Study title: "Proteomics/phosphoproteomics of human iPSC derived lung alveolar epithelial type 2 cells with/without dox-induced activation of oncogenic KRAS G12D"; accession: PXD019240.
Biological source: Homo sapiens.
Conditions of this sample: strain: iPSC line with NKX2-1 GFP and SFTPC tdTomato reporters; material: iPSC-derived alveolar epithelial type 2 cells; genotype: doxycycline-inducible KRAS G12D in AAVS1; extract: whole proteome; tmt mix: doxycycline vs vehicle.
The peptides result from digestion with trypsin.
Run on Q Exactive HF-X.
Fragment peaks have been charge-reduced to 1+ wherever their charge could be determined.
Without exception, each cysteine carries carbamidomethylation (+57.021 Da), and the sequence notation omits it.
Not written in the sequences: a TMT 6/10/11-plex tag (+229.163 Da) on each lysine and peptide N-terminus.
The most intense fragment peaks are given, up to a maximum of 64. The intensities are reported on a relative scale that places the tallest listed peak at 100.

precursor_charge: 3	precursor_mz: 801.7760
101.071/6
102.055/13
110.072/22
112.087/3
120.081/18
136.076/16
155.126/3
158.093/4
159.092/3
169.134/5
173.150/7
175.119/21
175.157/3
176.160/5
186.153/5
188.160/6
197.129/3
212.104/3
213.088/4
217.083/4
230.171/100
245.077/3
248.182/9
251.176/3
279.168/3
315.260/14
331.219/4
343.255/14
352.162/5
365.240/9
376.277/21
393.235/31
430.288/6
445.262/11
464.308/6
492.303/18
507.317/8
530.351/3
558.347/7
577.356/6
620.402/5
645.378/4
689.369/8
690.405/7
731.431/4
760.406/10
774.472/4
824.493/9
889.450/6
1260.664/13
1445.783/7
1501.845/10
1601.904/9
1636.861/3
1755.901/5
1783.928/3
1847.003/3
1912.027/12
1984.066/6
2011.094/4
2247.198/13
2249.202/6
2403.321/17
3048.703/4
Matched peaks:
376.28 y1+ +K
507.32 y2+ +M
620.40 y3+ +L
824.49 y5+ +GF
1501.85 y11+
1912.03 y15+
2011.09 y16+ +V
393.24 b1+ +Y
492.30 b2+ +V
690.41 b4+ +PT
1636.86 b13+
1783.93 b14+ +F
365.24 a1+
464.31 a2+
2403.32 precursor+
112.09 imm(R-NH3)
120.08 imm(F)
136.08 imm(Y)
230.17 intact tag
Top hit: YVPTPDRYSSAIGFLMK
Reliability: 99%
Precursor mass error: -0.5 ppm
Share of listed intensity explained: 49%
Backbone bonds with an ion: 9 of 16
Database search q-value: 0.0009
Protein match: Cell surface hyaluronidase CEMIP2 (CEMIP2, Q9UHN6)
Position in protein: 888-904
Neutral mass: 2402.306 Da
Order taken from the database: P3-T4, P5-D6, R7-I12